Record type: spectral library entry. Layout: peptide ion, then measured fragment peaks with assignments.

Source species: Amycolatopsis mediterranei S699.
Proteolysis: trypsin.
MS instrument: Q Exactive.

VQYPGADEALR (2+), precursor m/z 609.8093
86.097:10 = immonium L/I;101.071:4 = immonium Q;110.072:1;117.102:20;120.081:4;121.089:2
129.102:6;136.076:11 = immonium Y;145.097:1;155.082:1 = int. PG;173.093:2;175.119:9 = y1
178.053:10;185.165:2;194.081:1;200.140:5 = a2;208.785:6;210.026:14
211.108:22 = b2-17;226.119:2 = int. PGA;228.134:84 = b2;264.134:5 = int. QY-28;292.128:2 = int. QY;341.146:2 = int. PGAD
349.182:2;359.240:2 = y3;391.197:8 = b3;398.974:2;414.714:27 = y8^2+;448.253:2
488.287:9 = y4;496.247:8 = y9^2+;541.233:1;551.770:1;561.338:1;603.308:2 = y5
658.319:1;674.330:2;692.325:2;731.368:18 = y7;811.396:1 = y8-17;822.362:2
828.421:100 = y8;901.444:2;973.460:2;974.474:3;991.483:43 = y9;1062.493:2
1102.503:3
Conf.: 99%

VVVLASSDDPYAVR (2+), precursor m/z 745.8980
110.071:2;171.114:2 = int. AV;171.149:44 = a2;175.119:17 = y1;185.128:3 = int. LA;185.164:19 = int. VL-28
199.144:100 = b2;213.159:19 = int. VL;253.190:7;270.181:4;284.196:13 = int. VLA;298.212:52 = b3
303.687:3;312.227:7 = int. VVL;355.269:7;383.259:15;411.295:9 = b4;482.328:3 = b5
605.340:99 = y5;620.328:2;621.339:2;720.365:14 = y6;835.385:12 = y7;922.424:21 = y8
1009.458:63 = y9;1062.487:6 = y10-18;1080.495:54 = y10;1193.582:33 = y11;1292.642:14 = y12;1293.628:10
Conf.: 99%

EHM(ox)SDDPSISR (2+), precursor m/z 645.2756
110.071:11 = immonium H;166.061:4;175.119:12 = y1;186.087:11;208.913:7;208.934:8
221.104:21;249.097:52 = b2-18;262.149:6 = y2;267.108:46 = b2;332.135:3;350.142:6
396.132:12 = b3-18;414.143:5 = b3;548.756:6 = y10-64^2+;559.318:100 = y5;580.755:6 = y10^2+;595.264:7
604.266:14;636.267:18 = parent-18^2+;649.218:5;674.342:12 = y6;702.350:4;713.207:12
731.232:4 = b6;789.372:6 = y7;876.403:25 = y8;902.458:6;959.447:32 = y9-64;960.436:15
1023.442:23 = y9
Conf.: 99%

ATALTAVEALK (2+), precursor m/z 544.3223
83.061:8;84.045:7 = immonium E-18;84.081:19 = immonium K-17;86.097:99 = immonium L/I;100.076:27;110.060:9
110.071:16;120.081:13;127.086:12;129.102:97 = y1-18;130.086:7 = y1-17;136.075:8
145.097:57 = a2;147.113:18 = y1;155.081:66 = b2-18;157.133:28 = int. AL-28;171.112:7 = int. AV;173.092:51 = b2
175.118:8;178.053:48;181.096:14;185.129:12 = int. AL;187.145:8 = int. LT-28;215.139:11 = int. LT
217.136:8;226.118:100 = b3-18;229.118:7 = int. VE;242.186:35 = y2-18;244.128:18 = b3;248.160:4
260.196:12 = y2;268.166:4 = int. TAL-18;286.175:8 = int. TAL;300.155:10 = int. AVE;329.218:8;331.235:14 = y3
371.194:4 = int. AVEA;401.210:4;414.253:4;441.194:4;449.776:4;460.276:16 = y4
462.289:8;472.239:9;559.346:17 = y5;568.312:4;585.324:4;586.324:7
630.379:20 = y6;631.384:36;656.352:4;731.429:39 = y7;732.431:90;743.403:7
797.450:4;819.446:25;827.503:4;844.509:11 = y8;845.515:39;846.537:6
898.540:4;915.551:6 = y9;916.552:45;932.524:9
Conf.: 99%

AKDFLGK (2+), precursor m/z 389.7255
56.050:2;70.066:10;72.081:11;74.061:3;84.045:5;84.081:31 = immonium K-17
86.097:25 = immonium L/I;88.039:2 = immonium D;101.107:2 = immonium K;102.055:3;106.032:2;110.071:5
112.087:2;120.081:9 = immonium F;129.102:100 = y1-18;130.086:9 = y1-17;136.075:12;143.118:2
147.112:23 = y1;154.086:2;155.118:2;157.134:2;158.092:2;175.119:17
183.113:4 = b2-17;186.123:5 = y2-18;187.107:3 = y2-17;195.076:2;197.129:2;200.139:6 = b2
201.123:2;204.134:22 = y2;207.112:4;209.103:4;209.379:2;213.087:2
215.138:6;218.150:2;221.129:2;235.106:5;239.648:3;243.135:2
244.166:3;246.155:4;260.197:2;263.102:8;274.188:3;288.200:2
315.168:3 = b3;317.218:10 = y3;331.206:4;345.694:11 = y6-17^2+;354.207:12 = y6^2+;371.229:12
376.190:3;380.721:2 = parent-18^2+;462.239:2 = b4;464.285:10 = y4;545.311:3;561.314:2
569.378:3;579.312:30 = y5;616.347:2;707.414:2 = y6
Conf.: 90%